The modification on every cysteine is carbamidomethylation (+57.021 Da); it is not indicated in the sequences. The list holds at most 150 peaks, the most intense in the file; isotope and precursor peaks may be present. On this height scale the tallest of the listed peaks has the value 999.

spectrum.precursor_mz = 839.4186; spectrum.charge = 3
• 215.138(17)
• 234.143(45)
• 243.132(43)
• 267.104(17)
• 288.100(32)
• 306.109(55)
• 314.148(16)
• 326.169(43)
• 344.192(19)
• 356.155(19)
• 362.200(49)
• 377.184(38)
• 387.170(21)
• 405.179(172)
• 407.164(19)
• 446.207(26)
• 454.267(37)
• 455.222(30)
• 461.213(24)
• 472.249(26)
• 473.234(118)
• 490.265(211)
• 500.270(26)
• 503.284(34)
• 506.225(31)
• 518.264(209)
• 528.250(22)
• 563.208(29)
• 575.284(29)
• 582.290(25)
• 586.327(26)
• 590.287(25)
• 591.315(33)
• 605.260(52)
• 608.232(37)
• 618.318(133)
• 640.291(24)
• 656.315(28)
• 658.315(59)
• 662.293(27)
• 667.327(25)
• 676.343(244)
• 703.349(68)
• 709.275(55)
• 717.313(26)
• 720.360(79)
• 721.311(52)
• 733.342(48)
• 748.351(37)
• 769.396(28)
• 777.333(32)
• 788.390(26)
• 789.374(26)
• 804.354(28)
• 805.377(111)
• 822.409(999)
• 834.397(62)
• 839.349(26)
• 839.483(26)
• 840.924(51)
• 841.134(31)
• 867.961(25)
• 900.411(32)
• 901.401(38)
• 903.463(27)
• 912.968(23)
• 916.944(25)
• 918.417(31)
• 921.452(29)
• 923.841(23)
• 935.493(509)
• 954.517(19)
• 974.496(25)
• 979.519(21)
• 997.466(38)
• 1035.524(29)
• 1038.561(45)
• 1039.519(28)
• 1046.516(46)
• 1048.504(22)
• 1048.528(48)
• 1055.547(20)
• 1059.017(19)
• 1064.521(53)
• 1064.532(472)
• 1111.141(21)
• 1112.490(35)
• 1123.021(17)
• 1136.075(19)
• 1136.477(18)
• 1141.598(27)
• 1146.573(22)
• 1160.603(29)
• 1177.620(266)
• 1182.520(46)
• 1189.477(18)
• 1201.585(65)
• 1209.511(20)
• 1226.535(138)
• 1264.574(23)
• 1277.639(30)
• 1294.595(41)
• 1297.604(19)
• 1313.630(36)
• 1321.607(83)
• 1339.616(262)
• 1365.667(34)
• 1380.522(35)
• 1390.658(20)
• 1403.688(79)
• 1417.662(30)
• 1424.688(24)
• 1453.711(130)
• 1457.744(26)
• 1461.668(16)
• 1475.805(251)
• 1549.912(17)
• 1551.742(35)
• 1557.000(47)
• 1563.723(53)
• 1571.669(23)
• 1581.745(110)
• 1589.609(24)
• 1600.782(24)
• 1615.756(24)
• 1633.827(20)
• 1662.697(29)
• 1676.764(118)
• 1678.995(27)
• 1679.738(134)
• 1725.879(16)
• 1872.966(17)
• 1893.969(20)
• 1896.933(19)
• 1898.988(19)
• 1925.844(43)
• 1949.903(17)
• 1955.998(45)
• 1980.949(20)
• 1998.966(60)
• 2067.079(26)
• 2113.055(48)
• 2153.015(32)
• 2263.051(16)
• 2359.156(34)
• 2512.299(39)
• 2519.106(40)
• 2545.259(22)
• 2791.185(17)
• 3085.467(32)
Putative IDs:
1. GTM[Oxidation]VLTTNYDNLLEIFGQQQSK, very strong, 99%
Modifications: oxidation on M3; Calculated mass: 2515.2265 Da; Mass error: +3.0 ppm; Matched intensity: 54%; Backbone bonds with an ion: 16 of 21; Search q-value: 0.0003; From protein: Protein FAM118A (Fam118a, Q91YN1); Precursor neutral mass: 2515.234 Da
Interpreted peaks: 215.138 is LT internal, 234.143 is y2, 243.132 is LE internal, 288.100 is b3-H2O, 306.109 is b3, 314.148 is GQQ internal, 344.192 is y3-H2O, 362.200 is y3, 377.184 is a4, 387.170 is b4-H2O, 405.179 is b4, 454.267 is b5-CH4SO, 461.213 is FGQQ internal, 472.249 is y4-H2O, 473.234 is y4-NH3, 490.265 is y4, 503.284 is LEIF internal, 506.225 is YDNL internal, 518.264 is b5, 618.318 is y5, 658.315 is y6-NH3, 720.360 is b7, 805.377 is y7-NH3, 822.409 is y7, 834.397 is b8, 935.493 is y8, 997.466 is b9, 1046.516 is y9-H2O, 1064.532 is y9, 1112.490 is b10, 1160.603 is y10-NH3, 1177.620 is y10, 1209.511 is b11-NH3, 1226.535 is b11, 1321.607 is b12-H2O, 1339.616 is b12, 1563.723 is b14-H2O, 1581.745 is b14, 1980.949 is y17-H2O, 1998.966 is y17

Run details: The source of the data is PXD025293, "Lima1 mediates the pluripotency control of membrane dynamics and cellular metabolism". The sample was taken from Mus musculus. The sample: treatment: proximity-dependent biotinylation of Lima1 interactors; extract: anti-biotin antibody enrichment of biotinylated peptides. The proteins were cleaved with trypsin. Measurements were performed with timsTOF Pro as the instrument. Note that fragments of known charge are reported as if singly charged.